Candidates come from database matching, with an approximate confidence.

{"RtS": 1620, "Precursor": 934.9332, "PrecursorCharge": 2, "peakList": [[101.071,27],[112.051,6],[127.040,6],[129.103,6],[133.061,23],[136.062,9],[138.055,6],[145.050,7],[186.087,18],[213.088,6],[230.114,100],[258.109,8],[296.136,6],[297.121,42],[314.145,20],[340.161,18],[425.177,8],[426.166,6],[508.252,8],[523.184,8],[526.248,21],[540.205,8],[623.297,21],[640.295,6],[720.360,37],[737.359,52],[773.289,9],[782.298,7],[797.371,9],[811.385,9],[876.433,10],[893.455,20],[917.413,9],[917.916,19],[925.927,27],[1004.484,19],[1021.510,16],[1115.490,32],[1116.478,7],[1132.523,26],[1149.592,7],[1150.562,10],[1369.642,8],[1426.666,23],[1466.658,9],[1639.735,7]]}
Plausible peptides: {"QGQEGGYQQRPPGQQPN": "firm"}
Mass error: -2.3 ppm; Source protein: Protein argonaute-2 (AGO2, Q9VUQ5); Species: Drosophila melanogaster; Termini: one end was not made by the enzyme
Fragment matches:
- a1, 101.071
- y1, 133.061
- b2, 186.087
- y2-NH3, 213.088
- y2, 230.114
- QE internal, 258.109
- b3-H2O, 296.136
- b3-NH3, 297.121
- b3, 314.145
- y3-H2O, 340.161
- b4-H2O, 425.177
- b4-NH3, 426.166
- PPGQQ internal, 508.252
- b6-NH3, 540.205
- y6, 640.295
- y7, 737.359
- b15-H2O++, 811.385
- y8-NH3, 876.433
- y8, 893.455
- p-H2O++, 925.927
- y9-NH3, 1004.484
- y9, 1021.510
- b10-NH3, 1115.490
- b10, 1132.523
- y10, 1149.592
- y12, 1369.642
- y13, 1426.666
- b15, 1639.735

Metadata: Taxon: Drosophila melanogaster. The proteins underwent trypsin digestion. Fragment spectra were generated by HCD and measured on Q Exactive.